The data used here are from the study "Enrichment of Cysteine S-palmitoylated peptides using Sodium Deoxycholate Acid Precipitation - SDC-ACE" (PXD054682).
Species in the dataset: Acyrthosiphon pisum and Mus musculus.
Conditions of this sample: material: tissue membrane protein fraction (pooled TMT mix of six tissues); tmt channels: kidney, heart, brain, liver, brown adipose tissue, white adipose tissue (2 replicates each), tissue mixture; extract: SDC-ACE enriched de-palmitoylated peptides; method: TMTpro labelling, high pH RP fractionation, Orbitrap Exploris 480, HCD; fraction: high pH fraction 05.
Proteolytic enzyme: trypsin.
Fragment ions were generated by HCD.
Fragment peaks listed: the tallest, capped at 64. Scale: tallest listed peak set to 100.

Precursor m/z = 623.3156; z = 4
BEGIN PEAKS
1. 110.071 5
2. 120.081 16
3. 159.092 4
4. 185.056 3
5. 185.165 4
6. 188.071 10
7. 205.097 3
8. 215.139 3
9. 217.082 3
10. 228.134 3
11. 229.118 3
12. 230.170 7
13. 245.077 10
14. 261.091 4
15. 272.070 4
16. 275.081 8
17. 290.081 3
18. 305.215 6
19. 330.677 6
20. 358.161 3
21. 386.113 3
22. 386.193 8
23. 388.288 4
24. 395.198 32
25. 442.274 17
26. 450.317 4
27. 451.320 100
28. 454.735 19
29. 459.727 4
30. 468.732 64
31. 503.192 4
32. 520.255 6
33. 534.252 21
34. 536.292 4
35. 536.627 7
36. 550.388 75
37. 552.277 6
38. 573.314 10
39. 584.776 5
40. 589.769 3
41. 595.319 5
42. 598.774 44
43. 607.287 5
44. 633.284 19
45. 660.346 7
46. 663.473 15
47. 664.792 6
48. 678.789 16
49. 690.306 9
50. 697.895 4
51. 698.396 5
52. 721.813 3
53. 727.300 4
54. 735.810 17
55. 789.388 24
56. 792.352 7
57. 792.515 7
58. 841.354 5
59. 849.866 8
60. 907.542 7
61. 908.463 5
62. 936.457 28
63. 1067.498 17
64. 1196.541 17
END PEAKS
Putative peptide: [TMTpro]-HMSEFMEC[Carbamidomethyl]NLDELVK[TMTpro] [0.99]
Modifications: a TMTpro tag on the N-terminus, carbamidomethylation on C8 and a TMTpro tag on K15
Formula: C95[13C]14H174N22[15N]4O33S3
Theoretical neutral mass: 2489.2250 Da
Precursor error: +3.3 ppm
Share of listed intensity explained: 81%
Bonds covered: 14 of 14
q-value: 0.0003
Protein: Proteasome subunit alpha type-1 (Psma1, Q9R1P4)
Organism: Mus musculus
Stretches of unproven order: none
Ions assigned:
- 110.07: imm H
- 120.08: imm F
- 217.08: internal SE
- 228.13: internal NL
- 229.12: internal LD
- 245.08: internal DE
- 261.09: internal ME
- 272.07: internal EC[Carbamidomethyl]-H2O
- 275.08: internal C[Carbamidomethyl]N
- 290.08: internal EC[Carbamidomethyl]
- 305.22: intact tag
- 330.68: b3(2+)
- 358.16: internal LDE
- 386.19: b4-H2O(2+)
- 395.20: b4(2+)
- 442.27: b1
- 451.32: y1
- 459.73: b5-H2O(2+)
- 468.73: b5(2+)
- 503.19: internal C[Carbamidomethyl]NLD
- 534.25: b6(2+)
- 550.39: y2
- 573.31: b2
- 589.77: b7-H2O(2+)
- 598.77: b7(2+)
- 660.35: b3
- 663.47: y3
- 678.79: b8(2+)
- 727.30: b9-NH3(2+)
- 735.81: b9(2+)
- 789.39: b4
- 792.35: b10(2+)
- 792.52: y4
- 841.35: b11-NH3(2+)
- 849.87: b11(2+)
- 907.54: y5
- 908.46: a5
- 936.46: b5
- 1067.50: b6
- 1196.54: b7